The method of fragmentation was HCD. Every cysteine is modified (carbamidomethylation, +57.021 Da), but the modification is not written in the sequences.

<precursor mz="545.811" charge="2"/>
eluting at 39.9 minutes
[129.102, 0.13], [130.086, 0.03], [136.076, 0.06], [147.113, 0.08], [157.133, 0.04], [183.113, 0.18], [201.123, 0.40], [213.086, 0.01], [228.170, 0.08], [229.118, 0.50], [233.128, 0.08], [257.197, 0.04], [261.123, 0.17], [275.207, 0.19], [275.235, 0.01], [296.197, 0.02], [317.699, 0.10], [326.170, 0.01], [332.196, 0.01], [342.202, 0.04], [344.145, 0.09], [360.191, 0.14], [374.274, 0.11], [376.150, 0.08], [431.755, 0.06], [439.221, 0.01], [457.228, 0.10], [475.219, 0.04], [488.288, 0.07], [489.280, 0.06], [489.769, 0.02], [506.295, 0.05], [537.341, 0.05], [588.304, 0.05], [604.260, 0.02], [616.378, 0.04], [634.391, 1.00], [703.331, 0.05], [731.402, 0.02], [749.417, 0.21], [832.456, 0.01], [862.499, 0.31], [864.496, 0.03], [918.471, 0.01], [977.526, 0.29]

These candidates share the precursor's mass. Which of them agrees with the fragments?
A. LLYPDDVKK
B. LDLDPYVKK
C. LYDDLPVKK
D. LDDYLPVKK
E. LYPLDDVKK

B; LDLDPYVKK.

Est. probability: 99%
Fragment ions: 129.102 (y1-H2O), 130.086 (y1-NH3), 136.076 (immonium Y), 147.113 (y1), 201.123 (a2), 213.086 (int. DP), 228.170 (int. VK), 229.118 (b2), 233.128 (int. PY-CO), 257.197 (y2-H2O), 261.123 (int. PY), 275.207 (y2), 317.699 (y5 2+), 326.170 (int. LDP), 342.202 (b3), 344.145 (int. DLD), 360.191 (int. PYV), 374.274 (y3), 376.150 (int. DPY), 431.755 (y7 2+), 439.221 (b4-H2O), 457.228 (b4), 475.219 (int. DPYV), 488.288 (int. PYVK), 537.341 (y4), 634.391 (y5), 731.402 (y6-H2O), 749.417 (y6), 862.499 (y7), 977.526 (y8)